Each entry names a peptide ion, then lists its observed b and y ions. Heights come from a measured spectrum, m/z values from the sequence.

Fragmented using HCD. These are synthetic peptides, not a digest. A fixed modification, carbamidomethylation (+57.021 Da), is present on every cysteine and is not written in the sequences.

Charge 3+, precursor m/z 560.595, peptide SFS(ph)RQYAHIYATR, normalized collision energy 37
```text
175.119(180) <y1>
235.108(40) <b2>
276.167(40) <y2>
347.204(170) <y3>
380.709(120) <y6^2+>
416.227(10) <y7^2+>
510.267(1000) <y4>
529.216(20) <b8^2+>
623.351(690) <y5>
686.266(20) <b5>
760.410(190) <y6>
831.447(50) <y7>
849.329(10) <b6>
920.366(30) <b7>
994.510(20) <y8>
```

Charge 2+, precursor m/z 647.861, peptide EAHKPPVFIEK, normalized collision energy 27
```text
147.113(60) <y1>
276.155(90) <y2>
338.146(310) <b3>
389.239(40) <y3>
453.745(20) <b8^2+>
466.241(260) <b4>
479.292(10) <y8^2+>
510.287(20) <b9^2+>
536.308(30) <y4>
547.821(210) <y9^2+>
574.809(60) <b10^2+>
583.340(70) <y10^2+>
732.429(40) <y6>
759.415(10) <b7>
829.482(1000) <y7>
906.483(20) <b8>
957.577(170) <y8>
1019.567(50) <b9>
1148.610(40) <b10>
```

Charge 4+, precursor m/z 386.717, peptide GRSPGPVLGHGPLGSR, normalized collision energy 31
```text
175.119(70) <y1>
214.130(80) <b2>
228.122(30) <b5^2+>
265.158(10) <y5^2+>
276.648(190) <b6^2+>
301.162(170) <b3>
319.172(100) <y3>
326.182(10) <b7^2+>
362.198(320) <y7^2+>
363.877(60) <y11^3+>
390.709(210) <y8^2+>
428.239(30) <b14^3+>
432.257(50) <y4>
447.251(250) <y9^2+>
455.236(1000) <b5>
496.785(130) <y10^2+>
529.309(270) <y5>
545.312(40) <y11^2+>
586.331(600) <y6>
651.357(60) <b7>
723.390(50) <y7>
780.411(160) <y8>
893.495(50) <y9>
```

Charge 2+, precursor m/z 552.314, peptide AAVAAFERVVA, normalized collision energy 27
```text
143.081(250) <b2>
189.123(270) <y2>
242.150(820) <b3>
288.192(20) <y3>
313.187(460) <b4>
360.706(20) <y6^2+>
384.224(260) <b5>
396.224(20) <y7^2+>
408.722(610) <b8^2+>
431.743(30) <y8^2+>
444.293(60) <y4>
458.256(220) <b9^2+>
481.277(140) <y9^2+>
507.790(50) <b10^2+>
531.293(50) <b6>
573.336(290) <y5>
660.335(10) <b7>
720.404(820) <y6>
791.441(920) <y7>
816.436(170) <b8>
862.478(1000) <y8>
915.505(660) <b9>
961.547(160) <y9>
1014.573(20) <b10>
```

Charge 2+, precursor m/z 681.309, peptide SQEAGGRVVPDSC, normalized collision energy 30
```text
179.048(250) <y1>
216.098(300) <b2>
266.081(280) <y2>
345.140(90) <b3>
381.107(50) <y3>
416.178(30) <b4>
478.160(970) <y4>
491.259(30) <b10^2+>
577.229(50) <y5>
592.289(20) <b12^2+>
686.322(50) <b7>
785.390(90) <b8>
832.398(30) <y7>
884.458(1000) <b9>
946.441(190) <y9>
1017.478(220) <y10>
1096.538(140) <b11>
1146.521(330) <y11>
1183.570(70) <b12>
```